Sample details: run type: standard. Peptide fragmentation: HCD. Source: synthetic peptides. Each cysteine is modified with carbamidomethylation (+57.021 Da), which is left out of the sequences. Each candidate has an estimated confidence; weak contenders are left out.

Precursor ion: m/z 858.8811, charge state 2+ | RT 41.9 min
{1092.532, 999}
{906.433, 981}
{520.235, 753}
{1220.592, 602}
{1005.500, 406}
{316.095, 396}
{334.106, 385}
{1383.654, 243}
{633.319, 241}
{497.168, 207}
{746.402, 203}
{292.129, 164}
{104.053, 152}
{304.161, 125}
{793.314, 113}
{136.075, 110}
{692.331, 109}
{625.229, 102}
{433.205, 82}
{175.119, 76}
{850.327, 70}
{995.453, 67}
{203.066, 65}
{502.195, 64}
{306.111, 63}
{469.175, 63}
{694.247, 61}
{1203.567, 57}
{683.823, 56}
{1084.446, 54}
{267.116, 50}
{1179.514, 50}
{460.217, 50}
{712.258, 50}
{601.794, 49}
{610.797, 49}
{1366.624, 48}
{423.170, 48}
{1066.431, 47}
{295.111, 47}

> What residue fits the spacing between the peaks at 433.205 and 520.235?
The separation is 87.030, consistent with serine (S) at residue mass 87.032.

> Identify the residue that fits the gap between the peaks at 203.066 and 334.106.
The interval measures 131.040 and matches methionine (M), residue mass 131.040.

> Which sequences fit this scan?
{"DSMYQSVCLISEER": 0.99}

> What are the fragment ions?
- M immonium, 104.053
- Y immonium, 136.075
- y1, 175.119
- b2, 203.066
- int. MY-CO, 267.116
- int. YQ, 292.129
- int. MY, 295.111
- y2, 304.161
- a3, 306.111
- b3-H2O, 316.095
- b3, 334.106
- int. MYQ, 423.170
- y3, 433.205
- a4, 469.175
- b4, 497.168
- y4, 520.235
- y10-H2O^2, 601.794
- y10^2, 610.797
- b5, 625.229
- y5, 633.319
- y11-NH3^2, 683.823
- y11^2, 692.331
- b6-H2O, 694.247
- b6, 712.258
- y6, 746.402
- b7-H2O, 793.314
- y7, 906.433
- y8, 1005.500
- b9-H2O, 1066.431
- b9, 1084.446
- y9, 1092.532
- b10-H2O, 1179.514
- y10-NH3, 1203.567
- y10, 1220.592
- y11-NH3, 1366.624
- y11, 1383.654